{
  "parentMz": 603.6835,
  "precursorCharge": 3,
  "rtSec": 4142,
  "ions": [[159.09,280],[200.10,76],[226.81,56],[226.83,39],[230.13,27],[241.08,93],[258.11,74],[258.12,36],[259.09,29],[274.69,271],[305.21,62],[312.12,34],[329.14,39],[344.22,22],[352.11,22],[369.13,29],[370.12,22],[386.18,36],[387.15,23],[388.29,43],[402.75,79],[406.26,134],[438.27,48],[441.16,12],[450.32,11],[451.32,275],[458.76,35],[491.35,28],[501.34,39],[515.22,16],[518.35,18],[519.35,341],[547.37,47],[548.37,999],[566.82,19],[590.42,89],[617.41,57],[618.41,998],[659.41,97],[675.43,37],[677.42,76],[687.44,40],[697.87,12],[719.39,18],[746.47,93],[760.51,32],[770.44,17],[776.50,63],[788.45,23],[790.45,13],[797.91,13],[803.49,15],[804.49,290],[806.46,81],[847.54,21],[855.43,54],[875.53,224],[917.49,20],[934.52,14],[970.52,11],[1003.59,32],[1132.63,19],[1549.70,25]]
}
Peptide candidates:
1) (+304.21)-TLVWAQEEPK(+304.21) (confident, 99%)
PTMs: a TMTpro tag on the N-terminus and a TMTpro tag on K10; Elemental formula: C71[13C]14H135N15[15N]4O23; Mass error: -2.4 ppm; Backbone bonds with an ion: 9 of 9; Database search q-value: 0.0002; Protein: oxoglutarate dehydrogenase (succinyl-transferring) (sucA, Q6MJP2); Protein positions: 834-843; Protein's organism: Bdellovibrio bacteriovorus; Neutral mass: 1808.029 Da; Residues the ladder does not order: none
Ions assigned: y_2 548.37, b_3 618.41, b_2 519.35, b_4 804.49, W immonium 159.09, y_1 451.32, y_2 2+ 274.69, b_5 875.53, b_1 406.26, y_3-H2O 659.41, EE-H2O internal 241.08, a_3 590.42, y_4 806.46, y_3 677.42, AQ internal 200.10, QE internal 258.11, a_4 776.50, intact tag 305.21, AQE internal 329.14, b_2-H2O 501.34, WA internal 258.12, WAQ internal 386.18, y_5-H2O 2+ 458.76, b_6 1003.59, EE internal 259.09, a_2 491.35, WA-CO internal 230.13, QEE internal 387.15, y_4-H2O 788.45, a_5 847.54, y_5-NH3 917.49, b_7 1132.63, WAQE internal 515.22, y_5 934.52

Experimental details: The sample originates from Bdellovibrio bacteriovorus HD100. Recorded for this sample: strain: HD100 and K-12 MG1655; material: cell pellet; genotype: wild type; medium: Ca/HEPES buffer. The proteins were cleaved with trypsin. The spectra were recorded on Orbitrap Fusion Lumos.